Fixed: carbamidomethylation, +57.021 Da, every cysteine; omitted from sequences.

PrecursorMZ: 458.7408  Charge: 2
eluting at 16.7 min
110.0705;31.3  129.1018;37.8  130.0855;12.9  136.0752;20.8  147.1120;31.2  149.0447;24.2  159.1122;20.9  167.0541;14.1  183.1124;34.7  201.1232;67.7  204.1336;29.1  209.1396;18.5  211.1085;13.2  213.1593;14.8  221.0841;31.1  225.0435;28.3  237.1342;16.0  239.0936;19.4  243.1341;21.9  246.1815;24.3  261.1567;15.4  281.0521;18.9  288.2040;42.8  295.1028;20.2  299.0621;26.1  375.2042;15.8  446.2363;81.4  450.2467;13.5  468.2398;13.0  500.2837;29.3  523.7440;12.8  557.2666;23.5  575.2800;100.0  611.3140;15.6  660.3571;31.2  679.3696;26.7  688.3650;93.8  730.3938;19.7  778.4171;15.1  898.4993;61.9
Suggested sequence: EVLEANNK
Probability: 99%
Elemental formula: C38H65N11O15
Monoisotopic mass: 915.4662 Da
Error: +1.0 ppm
Matched intensity: 41%
Cleavages seen: 6 of 7
Observed mass: 915.467 Da
Peak identities: 147.1120 y1 +K; 261.1567 y2 +N; 375.2042 y3 +N; 446.2363 y4 +A; 575.2800 y5 +E; 688.3650 y6 +L; 129.1018 y1-H2O; 130.0855 y1-NH3; 557.2666 y5-H2O; 211.1085 b2-H2O; 201.1232 a2

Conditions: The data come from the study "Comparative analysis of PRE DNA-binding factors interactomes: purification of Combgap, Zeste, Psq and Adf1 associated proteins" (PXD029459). organism=Drosophila melanogaster. Conditions of this sample: strain: S2 cells; material: nuclear extract; extract: immunoprecipitation eluate. The protease used was trypsin. Instrument = Orbitrap Fusion Lumos.